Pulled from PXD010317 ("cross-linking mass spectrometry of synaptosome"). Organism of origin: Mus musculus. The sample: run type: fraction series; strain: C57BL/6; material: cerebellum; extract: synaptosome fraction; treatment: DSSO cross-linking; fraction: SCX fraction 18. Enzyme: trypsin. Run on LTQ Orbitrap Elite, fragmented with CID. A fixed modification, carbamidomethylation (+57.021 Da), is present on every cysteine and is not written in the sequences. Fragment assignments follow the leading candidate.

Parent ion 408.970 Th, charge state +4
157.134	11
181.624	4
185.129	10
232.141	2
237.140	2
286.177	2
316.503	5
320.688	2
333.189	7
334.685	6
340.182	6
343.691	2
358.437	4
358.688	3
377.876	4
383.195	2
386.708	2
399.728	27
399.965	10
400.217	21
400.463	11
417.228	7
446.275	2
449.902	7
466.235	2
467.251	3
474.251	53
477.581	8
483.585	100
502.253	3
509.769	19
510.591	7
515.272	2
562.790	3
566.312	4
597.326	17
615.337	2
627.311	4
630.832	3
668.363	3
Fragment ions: 181.624: y3 2+ +SKK, 417.228: y7 2+, 474.251: y8 2+ +N, 316.503: y8 3+, 509.769: y9 2+ +A, 340.182: y9 3+, 566.312: y10 2+ +L, 377.876: y10 3+, 630.832: y11 2+ +E, 449.902: y12 3+ +S, 483.585: y13 3+ +T, 185.129: b2 +AL, 286.177: b3 +T, 502.253: b5 +SE, 615.337: b6 +L, 237.140: y4-H2O 2+, 597.326: b6-H2O, 668.363: b7-H2O, 562.790: b11-H2O 2+, 627.311: b12-H2O 2+, 157.134: a2
Best match: ALTSELANARDESKK [high, 99%]
PTMs: none
Monoisotopic mass: 1631.8479 Da
Explained intensity: 69%
Bonds covered: 8 of 14
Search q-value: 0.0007
Protein match: Moesin (Msn, P26041)
Precursor neutral mass: 1631.851 Da